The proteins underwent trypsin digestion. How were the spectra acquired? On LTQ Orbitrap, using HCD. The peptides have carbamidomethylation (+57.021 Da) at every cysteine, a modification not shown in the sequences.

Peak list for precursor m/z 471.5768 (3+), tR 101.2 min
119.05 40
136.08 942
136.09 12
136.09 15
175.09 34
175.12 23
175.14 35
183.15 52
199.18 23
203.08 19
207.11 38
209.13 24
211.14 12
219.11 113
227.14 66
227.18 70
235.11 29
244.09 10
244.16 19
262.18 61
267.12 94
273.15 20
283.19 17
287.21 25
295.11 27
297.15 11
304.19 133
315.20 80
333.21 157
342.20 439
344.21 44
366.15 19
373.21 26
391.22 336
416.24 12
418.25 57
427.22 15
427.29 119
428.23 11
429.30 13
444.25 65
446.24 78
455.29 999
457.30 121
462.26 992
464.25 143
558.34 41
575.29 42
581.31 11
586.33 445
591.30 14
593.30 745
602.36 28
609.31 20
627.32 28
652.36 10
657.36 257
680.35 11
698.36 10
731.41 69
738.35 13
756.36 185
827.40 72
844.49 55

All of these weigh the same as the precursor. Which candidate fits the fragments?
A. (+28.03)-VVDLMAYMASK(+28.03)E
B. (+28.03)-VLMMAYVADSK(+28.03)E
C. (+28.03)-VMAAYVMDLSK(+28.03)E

Candidate A. How many b and y ions does each candidate match? 12 for A, 2 for B and 2 for C.

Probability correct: 90%
Assigned peaks:
304.19  y2
391.22  y3
462.26  y4
593.30  y5
297.15  y5 2+
756.36  y6
827.40  y7
227.18  b2
342.20  b3
455.29  b4
586.33  b5
657.36  b6
373.21  y3-H2O
444.25  y4-H2O
575.29  y5-H2O
738.35  y6-H2O
199.18  a2
427.29  a4
175.09  internal-MA-CO
203.08  internal-MA
207.11  internal-AY-CO
235.11  internal-AY
244.16  internal-SK(+28.03)
267.12  internal-YM-CO
295.11  internal-YM
315.20  internal-ASK(+28.03)
366.15  internal-MAY
446.24  internal-MASK(+28.03)
136.08  imm(Y)